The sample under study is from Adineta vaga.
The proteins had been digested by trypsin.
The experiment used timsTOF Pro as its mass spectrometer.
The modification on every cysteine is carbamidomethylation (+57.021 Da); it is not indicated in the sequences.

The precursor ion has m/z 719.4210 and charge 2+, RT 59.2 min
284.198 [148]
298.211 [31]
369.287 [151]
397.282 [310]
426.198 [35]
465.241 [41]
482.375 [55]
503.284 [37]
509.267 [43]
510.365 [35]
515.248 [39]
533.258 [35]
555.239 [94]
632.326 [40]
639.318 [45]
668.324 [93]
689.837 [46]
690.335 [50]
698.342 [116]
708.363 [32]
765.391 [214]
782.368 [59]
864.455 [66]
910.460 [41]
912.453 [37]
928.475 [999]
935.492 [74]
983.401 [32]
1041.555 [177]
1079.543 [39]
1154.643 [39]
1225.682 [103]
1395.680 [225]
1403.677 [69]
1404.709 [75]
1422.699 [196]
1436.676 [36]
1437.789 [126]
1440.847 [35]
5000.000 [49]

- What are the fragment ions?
  503.284 = y4, 632.326 = y5 +E, 928.475 = y8 +PQA, 1041.555 = y9 +I, 1154.643 = y10 +L, 1225.682 = y11 +A, 284.198 = b3 +LVA, 397.282 = b4 +L, 510.365 = b5 +I, 910.460 = y8-H2O, 369.287 = a4, 298.211 = internal ALI, 426.198 = internal PQAE, 555.239 = internal PQAEE, 668.324 = internal PQAEEI

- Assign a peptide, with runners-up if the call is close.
  LVALIPQAEEINK (0.99)

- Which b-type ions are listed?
  b3, b4 and b5.

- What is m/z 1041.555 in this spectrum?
  Peak at m/z 1041.555, assigned y9: the last 9 residues (IPQAEEINK), charge 1+.

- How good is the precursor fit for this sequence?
  A theoretical m/z of 719.4192 puts the error at +2.5 ppm.